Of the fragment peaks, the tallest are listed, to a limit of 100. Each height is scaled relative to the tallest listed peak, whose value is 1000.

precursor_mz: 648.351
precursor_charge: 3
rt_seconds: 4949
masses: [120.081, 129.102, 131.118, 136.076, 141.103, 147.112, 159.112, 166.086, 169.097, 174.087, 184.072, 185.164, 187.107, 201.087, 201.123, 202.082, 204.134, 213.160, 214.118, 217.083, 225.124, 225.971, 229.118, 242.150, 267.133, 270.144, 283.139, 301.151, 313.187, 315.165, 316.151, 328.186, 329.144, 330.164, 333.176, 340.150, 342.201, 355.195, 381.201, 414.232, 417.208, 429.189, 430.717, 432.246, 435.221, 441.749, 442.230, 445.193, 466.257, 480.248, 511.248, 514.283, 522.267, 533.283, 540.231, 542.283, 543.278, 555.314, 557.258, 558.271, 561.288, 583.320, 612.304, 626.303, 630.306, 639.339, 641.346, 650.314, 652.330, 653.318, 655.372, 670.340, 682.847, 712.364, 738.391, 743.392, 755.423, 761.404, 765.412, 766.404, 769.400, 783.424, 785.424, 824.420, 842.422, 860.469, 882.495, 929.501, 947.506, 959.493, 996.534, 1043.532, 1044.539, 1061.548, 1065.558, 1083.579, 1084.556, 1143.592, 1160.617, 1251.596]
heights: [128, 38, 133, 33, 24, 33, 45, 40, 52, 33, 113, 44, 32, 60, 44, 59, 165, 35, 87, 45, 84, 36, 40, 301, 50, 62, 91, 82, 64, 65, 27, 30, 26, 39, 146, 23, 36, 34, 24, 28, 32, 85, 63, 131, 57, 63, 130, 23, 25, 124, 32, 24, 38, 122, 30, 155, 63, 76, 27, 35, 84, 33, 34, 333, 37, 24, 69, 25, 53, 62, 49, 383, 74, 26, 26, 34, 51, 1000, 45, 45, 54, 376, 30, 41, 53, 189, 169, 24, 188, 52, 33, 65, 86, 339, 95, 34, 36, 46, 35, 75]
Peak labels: y1 +K 147.112; y2 +G 204.134; y3 +E 333.176; y4 +V 432.246; y5 +E 561.288; y7 +LS 761.404; y7++ 381.201; y8 +V 860.469; y9 +S 947.506; y10 +N 1061.548; y11 +V 1160.617; b2 +LQ 242.150; b3 +A 313.187; b4 +E 442.230; b5 +L 555.314; b6 +D 670.340; b7 +I 783.424; b8 +V 882.495; b9 +N 996.534; b10 +S 1083.579; y1-H2O 129.102; y2-NH3 187.107; y3-H2O 315.165; y3-NH3 316.151; y4-H2O 414.232; y5-H2O 543.278; y6-H2O 630.306; y7-H2O 743.392; y9-H2O 929.501; y10-H2O 1043.532; y10-H2O++ 522.267; y11-NH3 1143.592; b2-NH3 225.124; b6-H2O 652.330; b6-NH3 653.318; b7-H2O 765.412; b7-NH3 766.404; b10-H2O 1065.558; int. NS-CO 174.087; int. NS-H2O 184.072; int. IV-CO 185.164; int. AE 201.087; int. LS 201.123; int. NS 202.082; int. IV 213.160; int. VN 214.118; int. SE 217.083; int. LD 229.118; int. VNS-H2O 283.139; int. VNS 301.151; int. DIV 328.186; int. QAE 329.144; int. LSE 330.164; int. LDI 342.201; int. SEVE 445.193
Rank 1: LQAELDIVNSVLSEVEGK (prob. 0.99)
Mods: none | Chemical formula: C84H143N21O31 | Share of listed intensity explained: 68% | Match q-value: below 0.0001

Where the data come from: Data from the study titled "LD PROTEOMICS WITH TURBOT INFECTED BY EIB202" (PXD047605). The sample was sourced from Scophthalmus maximus. Turbot were injected intraperitoneally with PBS, live Edwardsiella piscicida EIB202, or inactivated EIB202 to test how immune stimulation changes the liver lipid droplet proteome. Liver lipid droplets were isolated 48 hours after injection and analysed by label-free quantitative proteomics. Digest: trypsin. Fragmentation: HCD; instrument: Q Exactive HF.